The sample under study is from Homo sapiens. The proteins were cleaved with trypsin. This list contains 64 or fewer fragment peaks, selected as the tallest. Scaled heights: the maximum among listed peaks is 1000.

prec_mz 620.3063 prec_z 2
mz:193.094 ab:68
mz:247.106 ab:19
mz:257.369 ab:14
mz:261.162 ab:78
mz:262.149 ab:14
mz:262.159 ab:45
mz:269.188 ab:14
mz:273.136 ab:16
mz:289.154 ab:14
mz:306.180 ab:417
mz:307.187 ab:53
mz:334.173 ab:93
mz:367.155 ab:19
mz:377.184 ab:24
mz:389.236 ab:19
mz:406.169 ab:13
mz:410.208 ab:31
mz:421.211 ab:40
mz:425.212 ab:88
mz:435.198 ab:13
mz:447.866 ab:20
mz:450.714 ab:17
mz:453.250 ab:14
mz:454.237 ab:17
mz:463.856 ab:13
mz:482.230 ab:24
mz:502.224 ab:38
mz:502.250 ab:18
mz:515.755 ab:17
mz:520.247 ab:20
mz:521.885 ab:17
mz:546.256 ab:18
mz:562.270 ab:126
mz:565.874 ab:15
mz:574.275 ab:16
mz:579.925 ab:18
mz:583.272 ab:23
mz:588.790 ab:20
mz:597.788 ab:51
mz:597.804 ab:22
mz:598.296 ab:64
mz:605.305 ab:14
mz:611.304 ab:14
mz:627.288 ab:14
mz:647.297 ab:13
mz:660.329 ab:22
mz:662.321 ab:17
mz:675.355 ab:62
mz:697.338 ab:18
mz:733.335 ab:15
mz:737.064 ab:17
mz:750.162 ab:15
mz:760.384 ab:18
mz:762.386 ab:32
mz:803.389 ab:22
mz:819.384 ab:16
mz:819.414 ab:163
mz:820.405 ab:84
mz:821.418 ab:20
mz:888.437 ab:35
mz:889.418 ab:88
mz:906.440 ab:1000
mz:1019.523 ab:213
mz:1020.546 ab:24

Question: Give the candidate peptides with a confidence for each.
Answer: (+57.02)-YISGSIHYSR
Confidence in the match: 0.85

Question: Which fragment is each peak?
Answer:
| m/z | ion |
|---|---|
| 906.440 | y8 |
| 306.180 | a2 |
| 1019.523 | y9 |
| 819.414 | y7 |
| 562.270 | y4 |
| 334.173 | b2 |
| 425.212 | y3 |
| 889.418 | y8-NH3 |
| 193.094 | a1 |
| 675.355 | y5 |
| 421.211 | b3 |
| 888.437 | y8-H2O |
| 762.386 | y6 |
| 410.208 | y7^2+ |
| 660.329 | b6-H2O |
| 262.149 | y2 |
| 611.304 | precursor-H2O^2+ |

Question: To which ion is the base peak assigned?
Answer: At m/z 906.440 the ion is y8, which denotes the last 8 residues (SGSIHYSR), charge 1+.

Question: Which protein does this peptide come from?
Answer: Beta-galactosidase (GLB1, P16278), residues 50 to 59.

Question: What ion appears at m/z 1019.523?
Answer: The peak at m/z 1019.523 is assigned to y9, which represents the last 9 residues (ISGSIHYSR), charge 1+.